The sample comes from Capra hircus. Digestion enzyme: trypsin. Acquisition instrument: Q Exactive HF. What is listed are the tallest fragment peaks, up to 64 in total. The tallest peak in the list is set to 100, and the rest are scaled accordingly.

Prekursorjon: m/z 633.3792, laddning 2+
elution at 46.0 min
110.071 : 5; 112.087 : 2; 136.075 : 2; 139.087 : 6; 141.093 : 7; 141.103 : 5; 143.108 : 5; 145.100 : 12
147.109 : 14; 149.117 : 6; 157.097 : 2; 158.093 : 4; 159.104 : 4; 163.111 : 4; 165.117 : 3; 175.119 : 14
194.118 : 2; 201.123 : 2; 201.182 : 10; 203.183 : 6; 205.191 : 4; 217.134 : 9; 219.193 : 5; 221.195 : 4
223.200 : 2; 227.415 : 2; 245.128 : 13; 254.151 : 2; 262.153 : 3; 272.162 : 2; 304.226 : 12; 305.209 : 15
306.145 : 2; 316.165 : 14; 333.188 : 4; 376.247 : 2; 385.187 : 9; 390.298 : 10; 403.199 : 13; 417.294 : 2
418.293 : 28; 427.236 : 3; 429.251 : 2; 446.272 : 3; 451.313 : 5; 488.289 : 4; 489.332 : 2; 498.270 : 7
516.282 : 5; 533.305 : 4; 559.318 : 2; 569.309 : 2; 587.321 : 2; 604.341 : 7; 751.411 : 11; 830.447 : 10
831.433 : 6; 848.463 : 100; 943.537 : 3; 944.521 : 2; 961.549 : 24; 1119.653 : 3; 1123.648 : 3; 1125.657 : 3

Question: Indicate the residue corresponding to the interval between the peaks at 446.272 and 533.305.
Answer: Observed difference: 87.033. Matching residue: serine (S). Residue mass: 87.032.

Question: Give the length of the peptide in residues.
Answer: Length: 9 residues.

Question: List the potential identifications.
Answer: [+304.2054]-IPFASIASR
Estimated confidence: 99%

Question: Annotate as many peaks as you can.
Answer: imm R-NH3 112.087; y1-NH3 158.093; y1 175.119; int(SI) 201.123; y2-NH3 245.128; int(ASI-H2O) 254.151; y2 262.153; int(ASI) 272.162; int(FAS) 306.145; y3-NH3 316.165; y3 333.188; a1 390.298; int(PFAS) 403.199; b1 418.293; y4 446.272; y5-NH3 516.282; y5 533.305; y6-NH3 587.321; y6 604.341; y7 751.411; y8-H2O 830.447; y8-NH3 831.433; y8 848.463

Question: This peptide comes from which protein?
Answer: Glycogen debranching enzyme (AGL, A0A452FWP3), residues 896 to 904.

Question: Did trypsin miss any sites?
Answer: Zero missed sites.

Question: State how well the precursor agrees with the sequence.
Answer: Calculated m/z 633.3796 implies an error of -0.6 ppm.